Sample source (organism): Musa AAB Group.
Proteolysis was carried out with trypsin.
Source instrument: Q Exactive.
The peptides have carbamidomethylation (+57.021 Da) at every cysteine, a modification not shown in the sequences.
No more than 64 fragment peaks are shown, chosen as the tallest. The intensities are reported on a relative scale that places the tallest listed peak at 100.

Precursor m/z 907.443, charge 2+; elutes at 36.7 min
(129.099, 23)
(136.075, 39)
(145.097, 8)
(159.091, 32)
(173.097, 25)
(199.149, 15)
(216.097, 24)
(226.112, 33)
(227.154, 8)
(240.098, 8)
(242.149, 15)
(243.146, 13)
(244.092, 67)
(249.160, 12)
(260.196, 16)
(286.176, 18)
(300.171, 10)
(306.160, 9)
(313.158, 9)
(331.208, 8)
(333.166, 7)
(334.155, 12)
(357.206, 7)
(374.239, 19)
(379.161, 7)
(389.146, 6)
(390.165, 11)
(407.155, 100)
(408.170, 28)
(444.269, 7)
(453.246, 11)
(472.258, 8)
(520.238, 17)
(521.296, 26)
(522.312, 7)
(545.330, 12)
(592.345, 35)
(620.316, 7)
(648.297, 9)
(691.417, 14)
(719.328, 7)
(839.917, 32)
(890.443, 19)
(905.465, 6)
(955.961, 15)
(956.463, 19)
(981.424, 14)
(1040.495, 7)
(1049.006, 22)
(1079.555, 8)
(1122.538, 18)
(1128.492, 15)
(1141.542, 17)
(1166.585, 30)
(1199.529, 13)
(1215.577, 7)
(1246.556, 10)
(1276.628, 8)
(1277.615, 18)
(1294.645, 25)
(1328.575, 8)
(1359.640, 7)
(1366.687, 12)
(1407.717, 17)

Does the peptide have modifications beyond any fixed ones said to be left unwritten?
No, none.

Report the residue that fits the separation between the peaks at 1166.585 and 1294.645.
The step is 128.060; glutamine (Q) has residue mass 128.059 and matches it.

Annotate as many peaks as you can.
407.155 = b3 | 244.092 = b2 | 136.075 = imm. Y | 592.345 = y5 | 1166.585 = y10 | 1294.645 = y11 | 216.097 = a2 | 374.239 = y3 | 1277.615 = y11-17 | 1407.717 = y12 | 520.238 = b4 | 260.196 = y2 | 242.149 = internal IQ | 691.417 = y6 | 243.146 = internal NK | 648.297 = b5 | 1276.628 = y11-18 | 1079.555 = y9 | 379.161 = a3 | 389.146 = b3-18

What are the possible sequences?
{"NEYIQSCDIVAFNKI": "99%"}

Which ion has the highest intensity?
m/z: 407.155 | Ion: b3 | Description: the first 3 residues (NEY), charge 1+

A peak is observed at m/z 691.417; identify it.
m/z 691.417 represents y6, namely the last 6 residues (VAFNKI), charge 1+.

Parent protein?
(wild Malaysian banana) hypothetical protein (GSMUA_63670.1, A0A804I0N5, Musa acuminata), residues 217 to 231; the same sequence is also encoded elsewhere (other genes: 4).